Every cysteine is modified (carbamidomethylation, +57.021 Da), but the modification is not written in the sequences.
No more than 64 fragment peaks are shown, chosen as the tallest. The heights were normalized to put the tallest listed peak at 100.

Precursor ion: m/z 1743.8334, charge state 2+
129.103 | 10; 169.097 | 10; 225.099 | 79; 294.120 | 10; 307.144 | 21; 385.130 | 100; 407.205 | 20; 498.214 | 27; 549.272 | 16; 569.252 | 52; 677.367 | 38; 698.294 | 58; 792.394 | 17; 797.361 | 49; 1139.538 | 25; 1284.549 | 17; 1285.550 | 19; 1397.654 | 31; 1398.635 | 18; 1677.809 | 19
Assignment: SHCIAEVKEDDLPSDLPALAADFAEDKEICK
Confidence: 90%
Other possibilities: nothing close
Chemical formula: C149H236N38O54S2
Calculated mass: 3485.6331 Da
Error: +5.5 ppm
Backbone bonds with an ion: 13 of 30
Protein: Albumin (ALB, P35747)
Location: 310-340
Species: Equus caballus
Neutral mass: 3485.652 Da
Peak annotations: 129.103 y1-H2O, 169.097 internal-PA, 225.099 b2, 307.144 y2, 385.130 b3, 498.214 b4, 549.272 y4, 569.252 b5, 677.367 y5, 698.294 b6, 792.394 y6, 797.361 b7, 1139.538 y9, 1284.549 b11, 1285.550 b11 isotope, 1677.809 y15

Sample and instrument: The sample analysed here came from Equus caballus. Sample details: material: synovial fluid; extract: native (no depletion). Digestion was done with trypsin. Acquisition was done on Q Exactive.